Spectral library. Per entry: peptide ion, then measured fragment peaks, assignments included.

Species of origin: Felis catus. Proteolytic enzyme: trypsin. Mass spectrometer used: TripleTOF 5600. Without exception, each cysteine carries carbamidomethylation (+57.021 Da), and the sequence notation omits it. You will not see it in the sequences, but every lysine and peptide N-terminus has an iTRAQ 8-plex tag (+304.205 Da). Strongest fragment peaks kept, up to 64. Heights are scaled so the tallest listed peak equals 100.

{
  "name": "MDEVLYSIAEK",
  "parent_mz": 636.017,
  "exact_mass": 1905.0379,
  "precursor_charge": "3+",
  "ms2": [[779.3905, 100, "b4"], [451.3173, 75, "y1"], [680.3087, 73], [680.3322, 62, "b3"], [136.0775, 61, "immonium Y"], [551.2802, 54, "b2"], [201.1856, 38], [651.3882, 37, "y3"], [580.3589, 35, "y2"], [219.1956, 34], [892.4645, 32, "b5"], [651.4109, 27], [892.4885, 26], [205.1909, 25], [680.2816, 22], [203.1861, 21], [434.2600, 21], [779.3509, 19], [562.3190, 19], [562.3487, 18, "y2-H2O"], [221.1941, 18], [451.3000, 17], [159.0928, 16], [173.1309, 16], [436.2473, 15, "b1"], [562.3007, 15], [652.3330, 14, "a3"], [223.2041, 14], [305.2087, 13], [905.4893, 13], [751.3779, 12], [751.4036, 12], [533.3190, 11], [346.1788, 11], [145.1024, 10], [149.1180, 10], [145.1109, 10], [780.3799, 10], [892.4412, 9], [620.3400, 9], [305.2194, 9], [552.2702, 9], [143.1061, 8], [139.0884, 8], [418.2967, 8], [201.1224, 8, "internal-SI"], [1124.5433, 8, "b7-H2O"], [233.0928, 8], [147.1087, 8], [551.2562, 8], [141.0946, 8], [1124.5875, 7], [848.4498, 7], [764.4868, 7, "y4"], [780.4250, 7], [434.2421, 7], [1125.5636, 7], [453.2661, 7], [1055.5123, 6], [408.2600, 6, "a1"], [143.1154, 6], [675.4079, 6], [1125.5237, 6], [344.1685, 6]]
}
Probability correct: 99%

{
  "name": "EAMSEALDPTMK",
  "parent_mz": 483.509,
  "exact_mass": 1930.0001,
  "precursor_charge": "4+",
  "ms2": [[451.3183, 100, "y1"], [434.2545, 89, "b1"], [505.2872, 80, "b2"], [201.1844, 75], [136.0761, 53], [219.1944, 51], [449.2693, 45], [217.0839, 43], [143.1027, 39], [305.2100, 38], [145.1055, 37], [582.3663, 35, "y2"], [451.3011, 32], [255.1447, 29], [431.2554, 28], [175.1200, 26], [615.3658, 26], [205.1919, 24], [636.3381, 24, "b3"], [305.2128, 24, "whole tag"], [789.4298, 22], [104.0537, 22, "immonium M"], [362.2370, 21], [272.1746, 20], [419.2517, 20], [159.0919, 20], [189.0852, 20], [420.2422, 19], [170.0600, 18], [288.1181, 17, "internal-SEA"], [507.2638, 16], [635.3144, 16], [477.2866, 15], [203.1832, 15], [505.3192, 15], [110.0696, 15], [171.1146, 15], [296.1251, 14], [197.1294, 14], [199.1101, 14], [188.1529, 14], [160.0880, 13], [157.1325, 13], [683.4044, 13, "y3"], [147.1114, 13], [406.2631, 13, "a1"], [161.1119, 12], [852.4214, 12, "b5"], [723.3657, 11, "b4"], [185.1278, 11], [102.0567, 11, "immonium E"], [139.0869, 11], [304.2338, 11], [418.2962, 11], [923.4600, 11, "b6"], [199.0691, 10], [229.1204, 10], [270.1087, 10, "internal-SEA-H2O"], [447.2192, 10], [504.2996, 10], [693.3679, 10], [421.2744, 10], [169.1343, 10], [440.2808, 10]]
}
Probability correct: 90%

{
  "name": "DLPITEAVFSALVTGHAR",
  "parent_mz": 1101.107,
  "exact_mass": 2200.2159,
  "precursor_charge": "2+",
  "ms2": [[420.2381, 100, "b1"], [533.3140, 39, "b2"], [766.4153, 15], [505.3219, 14, "a2"], [1357.6855, 12], [451.3131, 11], [204.0861, 10], [1458.7404, 10], [1228.6594, 9, "y12"], [844.4949, 9, "b5"], [1046.5535, 8], [1458.7863, 8, "y14"], [1459.7672, 7], [136.0793, 7], [1058.6099, 7], [138.0573, 7], [145.1051, 7], [743.4437, 7, "b4"], [912.5042, 7], [1058.5721, 7, "y10"], [824.4642, 7, "y8"], [1458.6602, 7], [201.1811, 6], [440.2443, 6, "y4"], [175.1236, 6], [973.5306, 6, "b6"], [1044.5343, 6], [418.2881, 6], [753.4314, 6, "y7"], [980.5339, 6], [875.4678, 6], [630.3720, 5, "b3"], [640.3521, 5, "y6"], [709.3734, 5], [2158.1638, 5], [298.1611, 5], [1229.6387, 5], [419.2346, 5], [541.2854, 5, "y5"], [580.3597, 5], [1143.6412, 5, "b8"], [215.1383, 5, "internal-IT"], [159.0889, 5], [219.1887, 5], [300.1540, 5, "internal-EAV"], [423.2091, 4, "y4-NH3"], [1083.5454, 4], [110.0733, 4, "immonium H"], [532.3203, 4], [938.4831, 4], [1267.6219, 4], [246.1540, 4, "y2"], [297.1707, 4], [366.1429, 4], [477.2174, 4], [911.4794, 4], [1045.5830, 4], [1142.6095, 4], [1228.7118, 4], [1229.7332, 4], [1357.7798, 4], [661.3069, 4], [659.3460, 4], [535.3037, 4]]
}
Probability correct: 99%

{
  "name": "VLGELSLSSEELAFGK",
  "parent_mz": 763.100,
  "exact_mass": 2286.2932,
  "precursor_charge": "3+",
  "ms2": [[655.4028, 100, "y3"], [508.3358, 96, "y2"], [885.5242, 66], [703.4222, 66, "b4"], [726.4418, 66, "y4"], [404.2778, 55, "b1"], [903.5446, 53, "b6"], [816.5110, 51, "b5"], [451.3156, 32, "y1"], [517.3600, 31, "b2"], [1016.6303, 29, "b7"], [1103.6565, 27, "b8"], [201.1838, 20], [574.3852, 19, "b3"], [998.6019, 19], [219.1942, 19], [305.2091, 17, "whole tag"], [259.0922, 16, "internal-EE"], [885.5317, 16, "b6-H2O"], [217.0820, 15, "internal-SE"], [816.4799, 15], [346.1246, 14, "internal-SEE"], [998.5975, 14], [998.6307, 14], [205.1917, 13], [1448.7751, 13, "b11"], [998.6349, 13], [839.5264, 12, "y5"], [223.2010, 12], [203.1831, 12], [461.2993, 11], [433.1578, 11, "internal-SSEE"], [816.5435, 11], [656.4188, 11], [221.1949, 11], [1104.6375, 10], [1085.6345, 10], [1172.6616, 10], [903.5142, 9], [1448.7272, 9], [1172.7029, 9], [903.5817, 9], [286.1048, 8], [1449.7516, 8], [199.0712, 7, "internal-SE-H2O"], [1301.7361, 7, "b10-H2O"], [241.0824, 7, "internal-EE-H2O"], [1449.8131, 7], [139.0881, 7], [1085.6627, 7], [270.1465, 7], [1017.6036, 7], [1319.7310, 7, "b10"], [727.4139, 6], [376.2842, 6, "a1"], [201.1234, 6, "internal-LS"], [885.5614, 6], [136.0761, 6], [147.1100, 6], [839.4943, 6], [143.1100, 6], [215.1407, 6], [141.0935, 5], [149.1169, 5]]
}
Probability correct: 99%